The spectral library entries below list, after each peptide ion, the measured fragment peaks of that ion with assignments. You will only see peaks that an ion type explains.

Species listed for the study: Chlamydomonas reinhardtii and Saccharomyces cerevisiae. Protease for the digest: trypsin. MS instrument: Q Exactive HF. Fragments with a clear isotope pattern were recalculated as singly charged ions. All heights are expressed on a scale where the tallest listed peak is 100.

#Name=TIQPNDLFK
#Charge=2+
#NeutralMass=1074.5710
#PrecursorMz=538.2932
120.081: 19 imm F
129.103: 35 y1-H2O
130.087: 15 y1-NH3
147.113: 28 y1
187.144: 100 a2
215.140: 22 b2
294.181: 9 y2
327.130: 8 int. PND
440.212: 8 int. PNDL
636.336: 6 y5
733.389: 65 y6
843.435: 36 y7-H2O
844.422: 45 y7-NH3
861.444: 8 y7
Certainty: 99%

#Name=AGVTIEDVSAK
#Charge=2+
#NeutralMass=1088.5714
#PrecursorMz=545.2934
84.081: 51 imm K-NH3
86.097: 100 imm L/I
101.071: 13 a2
102.055: 12 imm E
129.066: 12 b2
129.102: 77 y1-H2O
130.086: 11 y1-NH3
147.113: 36 y1
200.139: 18 a3
201.125: 22 y2-NH3
218.150: 15 y2
228.134: 24 b3
305.182: 19 y3
311.173: 17 b4-H2O
329.183: 12 b4
404.250: 18 y4
519.278: 13 y5
536.284: 10 parent-H2O++
648.319: 45 y6
761.406: 36 y7
862.452: 55 y8
Certainty: 99%

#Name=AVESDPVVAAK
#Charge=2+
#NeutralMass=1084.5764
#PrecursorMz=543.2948
84.045: 8 imm E-H2O
84.081: 36 imm K-NH3
102.055: 12 imm E
129.102: 81 y1-H2O
130.087: 11 y1-NH3
143.118: 100 a2
147.113: 24 y1
171.113: 53 b2
201.125: 7 y2-NH3
244.165: 28 y5++
289.189: 21 y3
388.257: 12 y4
584.378: 45 y6
786.437: 14 y8
915.478: 30 y9
Certainty: 99%